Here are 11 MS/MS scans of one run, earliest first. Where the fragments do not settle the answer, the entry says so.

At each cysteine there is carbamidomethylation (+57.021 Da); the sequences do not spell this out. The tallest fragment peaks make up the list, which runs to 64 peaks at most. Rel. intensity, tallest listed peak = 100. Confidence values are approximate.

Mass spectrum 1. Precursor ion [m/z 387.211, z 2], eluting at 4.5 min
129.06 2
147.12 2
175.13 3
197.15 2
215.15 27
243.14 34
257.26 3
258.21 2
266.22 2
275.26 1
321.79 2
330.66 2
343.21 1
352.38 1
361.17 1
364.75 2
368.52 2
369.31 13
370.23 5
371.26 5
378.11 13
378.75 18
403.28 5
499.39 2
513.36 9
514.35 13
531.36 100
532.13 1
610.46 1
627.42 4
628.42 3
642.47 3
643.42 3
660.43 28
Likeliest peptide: IEQAANK
Posterior probability: 0.80
Other possibilities: another sequence or form, probability 0.20
Peak assignments: y(5) at 531.36, b(2) at 243.14, y(6) at 660.43, a(2) at 215.15, precursor-H2O 2+ at 378.11, y(5)-NH3 at 514.35, b(5) at 513.36, y(4) at 403.28, b(3) at 371.26, b(6) at 627.42, y(6)-NH3 at 643.42, y(6)-H2O at 642.47, y(6) 2+ at 330.66, y(6)-H2O 2+ at 321.79, y(5) 2+ at 266.22

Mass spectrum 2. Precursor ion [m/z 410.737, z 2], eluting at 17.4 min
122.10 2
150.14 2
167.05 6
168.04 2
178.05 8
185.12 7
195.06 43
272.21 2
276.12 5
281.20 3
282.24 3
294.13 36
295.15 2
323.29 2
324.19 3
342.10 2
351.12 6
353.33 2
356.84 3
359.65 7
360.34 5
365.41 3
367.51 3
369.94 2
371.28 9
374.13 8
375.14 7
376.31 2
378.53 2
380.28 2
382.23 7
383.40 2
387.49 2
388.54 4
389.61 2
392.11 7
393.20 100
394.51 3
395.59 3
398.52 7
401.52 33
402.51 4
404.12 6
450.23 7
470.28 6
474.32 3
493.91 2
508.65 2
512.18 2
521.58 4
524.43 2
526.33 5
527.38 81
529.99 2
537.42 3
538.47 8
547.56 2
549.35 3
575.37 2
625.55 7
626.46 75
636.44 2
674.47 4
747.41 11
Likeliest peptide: ALGERFK
Posterior probability: 0.45
Other possibilities: SPSRVFK, probability 0.10; another sequence or form, probability 0.45
Peak assignments, assuming the first: b(5) at 527.38, y(2) at 294.13, precursor-H2O 2+ at 401.52, b(4) at 371.28, b(2) at 185.12, y(3) at 450.23, b(2)-H2O at 167.05, y(2)-H2O at 276.12, b(6) at 674.47, y(5) at 636.44

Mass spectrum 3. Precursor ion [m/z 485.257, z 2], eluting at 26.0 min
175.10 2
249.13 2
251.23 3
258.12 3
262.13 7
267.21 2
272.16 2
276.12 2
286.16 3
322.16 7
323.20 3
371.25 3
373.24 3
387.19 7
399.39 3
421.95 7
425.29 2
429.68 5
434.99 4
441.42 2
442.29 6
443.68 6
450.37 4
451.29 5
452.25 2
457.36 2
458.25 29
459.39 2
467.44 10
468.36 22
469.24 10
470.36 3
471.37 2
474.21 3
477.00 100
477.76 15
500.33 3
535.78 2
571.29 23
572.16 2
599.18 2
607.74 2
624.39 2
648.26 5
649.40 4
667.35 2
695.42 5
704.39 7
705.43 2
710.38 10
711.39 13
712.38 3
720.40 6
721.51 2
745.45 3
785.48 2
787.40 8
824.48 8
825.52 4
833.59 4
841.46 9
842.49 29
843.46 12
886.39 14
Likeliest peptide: none found

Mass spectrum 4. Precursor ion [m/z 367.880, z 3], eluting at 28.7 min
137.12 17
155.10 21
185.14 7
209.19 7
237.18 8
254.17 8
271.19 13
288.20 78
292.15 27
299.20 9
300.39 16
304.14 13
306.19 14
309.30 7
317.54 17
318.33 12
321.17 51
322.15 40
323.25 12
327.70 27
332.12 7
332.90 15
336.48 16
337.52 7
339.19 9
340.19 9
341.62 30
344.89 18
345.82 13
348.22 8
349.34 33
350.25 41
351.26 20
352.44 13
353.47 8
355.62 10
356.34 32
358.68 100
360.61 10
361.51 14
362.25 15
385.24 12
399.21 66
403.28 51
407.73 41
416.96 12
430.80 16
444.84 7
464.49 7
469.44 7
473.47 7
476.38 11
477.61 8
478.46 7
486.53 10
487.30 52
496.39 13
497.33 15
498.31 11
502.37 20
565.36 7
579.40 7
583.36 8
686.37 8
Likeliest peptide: KIKDDVDLR
Posterior probability: 0.75
Other possibilities: KLKDDVDLR, probability 0.15
Peak assignments, assuming the first: y(2) at 288.20, y(8) 2+ at 487.30, y(3) at 403.28, b(7) 2+ at 407.73, b(6) 2+ at 350.25, y(4) at 502.37, y(7) 2+ at 430.80, precursor-H2O 3+ at 362.25, y(2)-NH3 at 271.19, y(3)-H2O at 385.24, b(5)-NH3 at 583.36, y(5) 2+ at 309.30, b(8) 2+ at 464.49

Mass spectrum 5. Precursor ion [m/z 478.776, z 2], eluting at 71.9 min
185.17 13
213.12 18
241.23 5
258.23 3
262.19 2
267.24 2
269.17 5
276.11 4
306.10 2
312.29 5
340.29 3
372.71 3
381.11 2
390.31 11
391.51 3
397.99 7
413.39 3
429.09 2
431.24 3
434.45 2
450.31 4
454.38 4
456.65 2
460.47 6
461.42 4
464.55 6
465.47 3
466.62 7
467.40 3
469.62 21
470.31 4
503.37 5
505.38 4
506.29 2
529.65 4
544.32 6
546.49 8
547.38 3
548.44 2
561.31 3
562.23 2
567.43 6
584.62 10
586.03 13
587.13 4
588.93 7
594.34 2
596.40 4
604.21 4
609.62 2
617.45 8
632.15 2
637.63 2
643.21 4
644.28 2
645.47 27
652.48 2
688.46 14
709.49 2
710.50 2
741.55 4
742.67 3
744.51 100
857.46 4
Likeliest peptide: VLVTSFYK
Posterior probability: 0.55
Other possibilities: another sequence or form, probability 0.45
Peak assignments: y(6) at 744.51, y(5) at 645.47, precursor-H2O 2+ at 469.62, b(2) at 213.12, a(2) at 185.17, y(4) at 544.32, b(3) at 312.29, y(7) at 857.46, b(4) at 413.39

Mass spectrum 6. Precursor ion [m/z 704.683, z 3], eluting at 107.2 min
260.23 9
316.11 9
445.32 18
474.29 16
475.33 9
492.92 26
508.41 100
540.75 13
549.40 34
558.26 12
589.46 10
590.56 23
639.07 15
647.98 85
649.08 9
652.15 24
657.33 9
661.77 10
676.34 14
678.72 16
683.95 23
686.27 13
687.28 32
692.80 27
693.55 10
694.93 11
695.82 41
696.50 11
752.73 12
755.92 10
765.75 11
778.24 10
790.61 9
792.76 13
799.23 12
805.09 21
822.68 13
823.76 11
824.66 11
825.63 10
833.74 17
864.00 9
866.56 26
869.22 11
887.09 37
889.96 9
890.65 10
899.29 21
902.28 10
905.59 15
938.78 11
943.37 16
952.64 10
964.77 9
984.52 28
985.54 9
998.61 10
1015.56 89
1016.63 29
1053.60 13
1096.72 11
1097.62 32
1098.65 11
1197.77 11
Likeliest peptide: not identified

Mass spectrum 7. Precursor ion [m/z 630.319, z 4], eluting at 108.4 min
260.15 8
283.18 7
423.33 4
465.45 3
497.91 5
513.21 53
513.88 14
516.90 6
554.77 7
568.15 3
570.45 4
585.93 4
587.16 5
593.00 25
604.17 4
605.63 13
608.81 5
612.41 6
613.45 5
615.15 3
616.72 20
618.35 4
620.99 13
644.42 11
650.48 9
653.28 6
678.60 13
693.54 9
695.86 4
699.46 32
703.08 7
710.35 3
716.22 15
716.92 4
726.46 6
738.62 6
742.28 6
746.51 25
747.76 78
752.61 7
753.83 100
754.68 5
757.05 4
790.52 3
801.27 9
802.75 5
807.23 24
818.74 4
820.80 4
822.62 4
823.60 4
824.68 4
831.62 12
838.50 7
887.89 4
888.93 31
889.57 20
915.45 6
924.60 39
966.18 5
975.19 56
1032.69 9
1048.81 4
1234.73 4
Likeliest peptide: no reliable match

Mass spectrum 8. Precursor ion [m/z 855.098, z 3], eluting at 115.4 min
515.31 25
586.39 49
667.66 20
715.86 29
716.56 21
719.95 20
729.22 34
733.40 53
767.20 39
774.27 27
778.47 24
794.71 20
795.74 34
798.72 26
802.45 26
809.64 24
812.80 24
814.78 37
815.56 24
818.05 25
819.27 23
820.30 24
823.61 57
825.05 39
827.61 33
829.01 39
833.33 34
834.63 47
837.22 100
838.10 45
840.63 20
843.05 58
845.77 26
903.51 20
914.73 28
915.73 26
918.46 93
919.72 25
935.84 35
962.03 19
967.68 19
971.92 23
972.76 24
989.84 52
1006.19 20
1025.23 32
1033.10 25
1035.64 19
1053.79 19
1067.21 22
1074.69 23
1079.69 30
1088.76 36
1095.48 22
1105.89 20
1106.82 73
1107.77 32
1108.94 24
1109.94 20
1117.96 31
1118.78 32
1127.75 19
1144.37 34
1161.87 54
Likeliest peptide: unidentified

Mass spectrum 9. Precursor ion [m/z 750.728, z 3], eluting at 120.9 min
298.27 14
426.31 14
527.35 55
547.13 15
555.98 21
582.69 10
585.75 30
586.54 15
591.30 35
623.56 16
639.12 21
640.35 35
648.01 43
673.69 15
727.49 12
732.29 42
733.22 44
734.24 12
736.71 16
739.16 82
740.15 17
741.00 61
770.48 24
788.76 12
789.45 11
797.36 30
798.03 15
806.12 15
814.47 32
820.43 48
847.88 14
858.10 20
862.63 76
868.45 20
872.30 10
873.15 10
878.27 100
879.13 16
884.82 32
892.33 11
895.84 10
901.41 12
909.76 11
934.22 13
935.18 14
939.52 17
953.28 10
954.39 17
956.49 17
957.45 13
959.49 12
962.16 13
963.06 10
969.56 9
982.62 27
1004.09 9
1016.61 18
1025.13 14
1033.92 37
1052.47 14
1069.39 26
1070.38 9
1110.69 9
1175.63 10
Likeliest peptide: TLLARAVAGEAGAPFFSISGSDL
Posterior probability: 0.35
Other possibilities: another sequence or form, probability 0.65
Peak assignments: b(11) 2+ at 527.35, y(6) at 591.30, b(14) 2+ at 640.35, b(10) at 982.62, y(10) at 1069.39, b(12) 2+ at 555.98, y(20) 2+ at 962.16, b(20) 2+ at 959.49, y(10) iso1 at 1070.38, b(12) at 1110.69

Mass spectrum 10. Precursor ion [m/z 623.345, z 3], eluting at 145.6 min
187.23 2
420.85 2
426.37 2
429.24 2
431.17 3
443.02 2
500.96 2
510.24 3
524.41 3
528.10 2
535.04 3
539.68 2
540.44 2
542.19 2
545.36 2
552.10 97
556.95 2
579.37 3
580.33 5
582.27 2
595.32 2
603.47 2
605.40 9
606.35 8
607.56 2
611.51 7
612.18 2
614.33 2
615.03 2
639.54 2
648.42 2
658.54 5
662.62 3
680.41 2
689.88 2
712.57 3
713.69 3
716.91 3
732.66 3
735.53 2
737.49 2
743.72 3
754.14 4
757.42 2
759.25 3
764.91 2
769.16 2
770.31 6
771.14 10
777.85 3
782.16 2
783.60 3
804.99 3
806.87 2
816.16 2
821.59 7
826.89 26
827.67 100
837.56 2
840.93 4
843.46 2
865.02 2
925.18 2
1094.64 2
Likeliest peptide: unassigned

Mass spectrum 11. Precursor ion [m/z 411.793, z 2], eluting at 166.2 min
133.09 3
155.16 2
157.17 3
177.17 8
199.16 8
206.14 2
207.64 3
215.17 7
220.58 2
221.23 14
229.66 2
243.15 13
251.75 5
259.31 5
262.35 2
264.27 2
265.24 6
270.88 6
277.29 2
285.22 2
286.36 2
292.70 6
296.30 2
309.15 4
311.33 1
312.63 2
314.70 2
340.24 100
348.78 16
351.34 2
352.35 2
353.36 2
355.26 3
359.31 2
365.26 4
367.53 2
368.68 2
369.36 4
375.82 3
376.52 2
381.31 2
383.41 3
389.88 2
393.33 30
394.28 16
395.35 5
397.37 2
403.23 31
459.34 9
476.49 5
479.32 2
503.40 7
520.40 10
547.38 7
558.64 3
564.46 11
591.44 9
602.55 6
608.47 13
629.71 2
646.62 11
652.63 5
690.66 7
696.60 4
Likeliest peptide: no reliable match

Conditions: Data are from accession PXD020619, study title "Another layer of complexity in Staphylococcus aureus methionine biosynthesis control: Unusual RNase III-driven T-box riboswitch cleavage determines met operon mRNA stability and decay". Sample species: Staphylococcus aureus subsp. aureus str. Newman. Digestion: trypsin. The data were collected using CID fragmentation. Fragment tolerance: 0.5 m/z.